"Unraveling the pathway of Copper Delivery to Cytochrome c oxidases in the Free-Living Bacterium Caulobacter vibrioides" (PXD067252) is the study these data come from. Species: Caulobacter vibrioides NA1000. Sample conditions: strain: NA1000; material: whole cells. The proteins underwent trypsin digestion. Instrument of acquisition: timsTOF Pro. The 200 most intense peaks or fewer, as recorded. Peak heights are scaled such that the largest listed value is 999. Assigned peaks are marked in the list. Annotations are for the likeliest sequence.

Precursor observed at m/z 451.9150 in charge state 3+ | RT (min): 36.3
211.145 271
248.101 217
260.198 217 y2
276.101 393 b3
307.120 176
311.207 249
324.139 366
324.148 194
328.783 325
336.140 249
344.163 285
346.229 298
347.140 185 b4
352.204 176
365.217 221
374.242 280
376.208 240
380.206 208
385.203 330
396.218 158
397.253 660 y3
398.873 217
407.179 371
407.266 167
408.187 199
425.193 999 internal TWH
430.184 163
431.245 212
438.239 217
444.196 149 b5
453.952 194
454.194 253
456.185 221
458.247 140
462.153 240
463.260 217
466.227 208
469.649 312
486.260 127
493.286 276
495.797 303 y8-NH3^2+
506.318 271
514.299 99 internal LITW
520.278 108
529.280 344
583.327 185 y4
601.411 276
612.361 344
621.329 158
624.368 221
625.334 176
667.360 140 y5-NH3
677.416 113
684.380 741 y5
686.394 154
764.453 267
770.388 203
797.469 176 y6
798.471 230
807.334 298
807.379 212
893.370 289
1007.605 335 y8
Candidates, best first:
1) AM[Oxidation]GAPLITWHIK, probability 99%
Chemical formula: C63H100N16O15S
Intensity explained: 28%
Backbone bonds with an ion: 8 of 11
Order taken from the database: A1-G3, I11-K12